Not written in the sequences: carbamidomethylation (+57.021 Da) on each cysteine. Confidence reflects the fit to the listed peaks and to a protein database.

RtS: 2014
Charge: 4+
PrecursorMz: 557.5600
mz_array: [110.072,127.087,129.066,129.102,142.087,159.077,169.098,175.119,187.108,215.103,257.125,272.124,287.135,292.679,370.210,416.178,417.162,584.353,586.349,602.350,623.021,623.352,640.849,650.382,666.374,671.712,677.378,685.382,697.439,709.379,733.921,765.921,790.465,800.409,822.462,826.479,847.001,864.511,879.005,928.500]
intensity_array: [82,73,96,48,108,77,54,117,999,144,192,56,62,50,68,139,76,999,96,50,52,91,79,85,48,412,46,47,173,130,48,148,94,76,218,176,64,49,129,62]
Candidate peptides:
- DVGAQILLHSHKKDILM(+15.99)HR [99%]
Mods: oxidation on M17
Theoretical neutral mass: 2226.2055 Da
Precursor mass error: +2.4 ppm
Bonds covered: 11 of 18
Source protein: Cytosolic non-specific dipeptidase (CNDP2, Q96KP4)
Precursor neutral mass: 2226.211 Da
Residues whose order the peaks leave open: D1-V2, A4-Q5, S10-K12, I15-H18
Labelled peaks: 110.072 -> H immonium, 129.066 -> int GA, 175.119 -> y1, 187.108 -> a2, 215.103 -> b2, 257.125 -> int GAQ, 272.124 -> b3, 370.210 -> int GAQI, 640.849 -> y10++, 671.712 -> y17+++, 677.378 -> y11-CH4SO++, 685.382 -> y5, 709.379 -> y11++, 733.921 -> y12-CH4SO++, 765.921 -> y12++, 790.465 -> y13-CH4SO++, 800.409 -> y6, 822.462 -> y13++, 847.001 -> y14-CH4SO++, 864.511 -> y7-CH4SO, 879.005 -> y14++, 928.500 -> y7
Another precursor seems to contribute: TGQEIPVNVR (2+, m/z 556.81): 159.077 -> b2, 287.135 -> b3, 416.178 -> b4, 584.353 -> y5, 697.439 -> y6, 826.479 -> y7

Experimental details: The analysed material came from Homo sapiens. Proteolysis: trypsin. Spectra were acquired by HCD fragmentation.